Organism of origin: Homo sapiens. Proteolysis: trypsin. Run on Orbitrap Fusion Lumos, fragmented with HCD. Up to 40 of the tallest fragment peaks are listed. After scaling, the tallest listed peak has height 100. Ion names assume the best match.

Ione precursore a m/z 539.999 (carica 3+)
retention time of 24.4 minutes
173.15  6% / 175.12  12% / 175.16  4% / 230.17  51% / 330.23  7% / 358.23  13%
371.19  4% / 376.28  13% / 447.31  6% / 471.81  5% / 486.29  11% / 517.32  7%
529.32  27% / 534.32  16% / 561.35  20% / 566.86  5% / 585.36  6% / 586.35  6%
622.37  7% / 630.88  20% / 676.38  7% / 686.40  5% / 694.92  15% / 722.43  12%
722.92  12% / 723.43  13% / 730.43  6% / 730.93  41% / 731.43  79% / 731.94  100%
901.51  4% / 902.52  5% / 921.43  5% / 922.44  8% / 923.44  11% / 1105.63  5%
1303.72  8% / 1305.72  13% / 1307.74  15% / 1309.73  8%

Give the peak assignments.
ion	m/z
y(1)+ +K[+229.1629]	376.28
y(2)+ +A	447.31
y(3)+ +N	561.35
y(4)+ +D	676.38
y(5)++ +K[+229.1629]	517.32
y(6)++ +V	566.86
b(1)+ +[+229.1629]-Q	358.23
b(2)+ +Q	486.29
b(3)+ +V	585.36
b(4)++ +K[+229.1629]	471.81
b(5)++ +D	529.32
b(6)++ +N	586.35
y(7)-NH3++	622.37
a(1)+	330.23
prec-NH3+++	534.32
internal-VK[+229.1629]DN	686.40
tag ion	230.17

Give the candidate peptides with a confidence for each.
[+229.1629]-QQVK[+229.1629]DNAK[+229.1629] - 99%